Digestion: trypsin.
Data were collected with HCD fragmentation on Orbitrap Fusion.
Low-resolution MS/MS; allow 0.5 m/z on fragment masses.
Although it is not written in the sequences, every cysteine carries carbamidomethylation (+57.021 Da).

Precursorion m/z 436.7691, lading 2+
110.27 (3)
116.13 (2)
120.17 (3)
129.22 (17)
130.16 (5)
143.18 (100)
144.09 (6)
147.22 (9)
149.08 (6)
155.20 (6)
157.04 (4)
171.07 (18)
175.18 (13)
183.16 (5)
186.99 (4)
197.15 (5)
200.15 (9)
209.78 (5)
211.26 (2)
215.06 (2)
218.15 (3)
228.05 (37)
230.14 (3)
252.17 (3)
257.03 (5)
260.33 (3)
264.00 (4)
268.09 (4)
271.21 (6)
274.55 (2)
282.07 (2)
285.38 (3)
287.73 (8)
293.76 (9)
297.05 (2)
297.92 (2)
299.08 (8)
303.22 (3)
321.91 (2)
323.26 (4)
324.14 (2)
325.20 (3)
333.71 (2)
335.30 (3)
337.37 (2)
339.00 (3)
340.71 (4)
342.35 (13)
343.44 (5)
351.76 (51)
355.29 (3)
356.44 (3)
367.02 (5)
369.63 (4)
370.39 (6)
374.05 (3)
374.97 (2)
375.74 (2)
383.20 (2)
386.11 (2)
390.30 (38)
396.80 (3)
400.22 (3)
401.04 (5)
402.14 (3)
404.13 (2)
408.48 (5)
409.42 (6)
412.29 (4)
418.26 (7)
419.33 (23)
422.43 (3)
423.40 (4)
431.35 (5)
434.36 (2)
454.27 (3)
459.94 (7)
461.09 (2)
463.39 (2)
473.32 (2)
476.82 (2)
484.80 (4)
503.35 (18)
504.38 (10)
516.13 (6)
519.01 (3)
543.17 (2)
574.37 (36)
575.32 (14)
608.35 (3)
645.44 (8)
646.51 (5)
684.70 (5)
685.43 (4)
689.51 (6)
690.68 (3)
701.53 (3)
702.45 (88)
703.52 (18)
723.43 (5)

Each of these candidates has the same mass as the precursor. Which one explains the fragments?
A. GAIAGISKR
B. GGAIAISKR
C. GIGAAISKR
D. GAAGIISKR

Option C, GIGAAISKR.

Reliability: high
Peak assignments: 143.18 [a_2]; 171.07 [b_2]; 175.18 [y_1]; 200.15 [a_3]; 228.05 [b_3]; 299.08 [b_4]; 303.22 [y_2]; 351.76 [y_7^2+]; 390.30 [y_3]; 503.35 [y_4]; 574.37 [y_5]; 575.32 [y_5 isotope]; 645.44 [y_6]; 685.43 [y_7-17]; 702.45 [y_7]; 703.52 [y_7 isotope]